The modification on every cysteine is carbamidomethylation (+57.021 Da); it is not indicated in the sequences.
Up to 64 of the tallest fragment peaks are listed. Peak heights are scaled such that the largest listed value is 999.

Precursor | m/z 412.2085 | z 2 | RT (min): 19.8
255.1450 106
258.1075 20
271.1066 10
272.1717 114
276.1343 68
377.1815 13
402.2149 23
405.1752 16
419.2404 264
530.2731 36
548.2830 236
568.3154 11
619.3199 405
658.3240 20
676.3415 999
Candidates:
#1 FGAEFPR (99%)
PTMs: none
Explained intensity: 98%
Protein: NADH-quinone oxidoreductase subunit B (nuoB, Q1D8S3)
Residues: 64-70
Taxon: Myxococcus xanthus
Order not fixed by the main ion series: P6-R7
Matched peaks:
255.1450 106 y2-NH3
258.1075 20 internal-GAE
271.1066 10 unknown
272.1717 114 y2
276.1343 68 b3
377.1815 13 a4
402.2149 23 y3-NH3
405.1752 16 b4
419.2404 264 y3
530.2731 36 y4-H2O
548.2830 236 y4
568.3154 11 unknown
619.3199 405 y5
658.3240 20 unknown
676.3415 999 y6

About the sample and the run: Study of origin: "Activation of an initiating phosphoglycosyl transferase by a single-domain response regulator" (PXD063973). Taxon: Myxococcus xanthus DK 1622. The sample: strain: DK1622 background; material: cells. Digestion was done with trypsin. The mass spectrometer used was Orbitrap Exploris 480, with HCD as the fragmentation method.